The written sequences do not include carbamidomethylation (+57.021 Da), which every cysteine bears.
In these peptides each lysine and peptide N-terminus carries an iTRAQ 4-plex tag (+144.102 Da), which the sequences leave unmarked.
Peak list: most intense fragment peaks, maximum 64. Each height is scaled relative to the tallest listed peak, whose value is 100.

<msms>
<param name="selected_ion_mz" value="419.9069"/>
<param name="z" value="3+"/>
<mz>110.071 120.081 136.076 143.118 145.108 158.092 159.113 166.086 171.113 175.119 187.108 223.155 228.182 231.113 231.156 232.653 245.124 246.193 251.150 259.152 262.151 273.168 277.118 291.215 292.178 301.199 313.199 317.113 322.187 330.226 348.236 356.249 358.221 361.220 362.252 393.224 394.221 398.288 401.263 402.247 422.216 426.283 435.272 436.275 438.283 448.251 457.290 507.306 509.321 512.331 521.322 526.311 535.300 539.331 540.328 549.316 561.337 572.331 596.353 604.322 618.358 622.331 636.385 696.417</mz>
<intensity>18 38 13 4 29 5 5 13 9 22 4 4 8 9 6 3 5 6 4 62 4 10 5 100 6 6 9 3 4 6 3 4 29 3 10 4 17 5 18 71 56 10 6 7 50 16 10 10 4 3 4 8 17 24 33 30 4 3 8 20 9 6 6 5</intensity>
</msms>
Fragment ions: 120.08 is immonium F, 136.08 is immonium Y, 145.11 is intact tag, 231.16 is a1, 259.15 is b1, 291.22 is y1, 394.22 is a2, 422.22 is b2, 438.28 is y2, 507.31 is a3, 521.32 is y3-H2O, 535.30 is b3, 539.33 is y3, 604.32 is b4-H2O, 622.33 is b4, 636.39 is y4
Candidates, best first:
* NYLSPTFK [confident]
PTMs: only the fixed ones | Elemental formula: C54[13C]6H92N12[15N]2O15 | Precursor mass error: -1.6 ppm | Explained intensity: 49% | Bonds covered: 7 of 7 | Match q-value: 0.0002 | Order not shown by the fragments: none

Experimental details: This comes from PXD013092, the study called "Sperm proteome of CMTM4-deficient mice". Derived from Mus musculus. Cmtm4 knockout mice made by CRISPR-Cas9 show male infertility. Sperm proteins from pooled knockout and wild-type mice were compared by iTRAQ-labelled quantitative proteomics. The sample: material: sperm; itraq mix: Cmtm4 knockout and wild type. Digestion of the proteins employed trypsin. Mass spectrometer: Q Exactive.